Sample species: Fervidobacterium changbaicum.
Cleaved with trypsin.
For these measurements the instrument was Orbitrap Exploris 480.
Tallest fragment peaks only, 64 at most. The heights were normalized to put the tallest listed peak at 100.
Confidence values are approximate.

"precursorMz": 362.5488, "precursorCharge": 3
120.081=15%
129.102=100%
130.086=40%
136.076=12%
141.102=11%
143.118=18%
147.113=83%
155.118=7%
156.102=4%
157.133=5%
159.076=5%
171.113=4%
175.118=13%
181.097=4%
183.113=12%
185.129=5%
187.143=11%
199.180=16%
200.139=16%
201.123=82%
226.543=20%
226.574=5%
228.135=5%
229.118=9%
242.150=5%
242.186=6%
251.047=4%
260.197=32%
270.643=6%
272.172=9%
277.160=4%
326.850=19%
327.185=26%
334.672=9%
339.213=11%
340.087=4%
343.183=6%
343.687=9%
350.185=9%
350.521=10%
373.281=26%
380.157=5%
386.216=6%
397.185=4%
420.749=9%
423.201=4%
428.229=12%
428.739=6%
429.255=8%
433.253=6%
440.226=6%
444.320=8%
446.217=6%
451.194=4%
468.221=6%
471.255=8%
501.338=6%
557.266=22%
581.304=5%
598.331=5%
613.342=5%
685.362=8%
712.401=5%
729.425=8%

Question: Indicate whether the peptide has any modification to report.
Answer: No modifications to list.

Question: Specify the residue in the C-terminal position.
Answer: Residue: lysine (K).

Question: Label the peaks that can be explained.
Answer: 147.113 -> y1, 260.197 -> y2, 373.281 -> y3, 187.143 -> y3^2, 444.320 -> y4, 501.338 -> y5, 729.425 -> y7, 229.118 -> b2, 471.255 -> b4, 129.102 -> y1-H2O, 130.086 -> y1-NH3, 242.186 -> y2-H2O, 712.401 -> y7-NH3, 420.749 -> y8-NH3^2, 201.123 -> a2, 242.150 -> internal-GAL

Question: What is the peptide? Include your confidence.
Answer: DLKNNGALIK
Estimated confidence: 0.99

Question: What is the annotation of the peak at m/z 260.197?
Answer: The ion at m/z 260.197 is y2, corresponding to the last 2 residues (IK), charge 1+.

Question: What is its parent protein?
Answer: Isoleucine--tRNA ligase (ileS, A0ABX5QSI5), residues 370 to 379.

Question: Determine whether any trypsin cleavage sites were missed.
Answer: No cut occurred after K3, so the count is 1.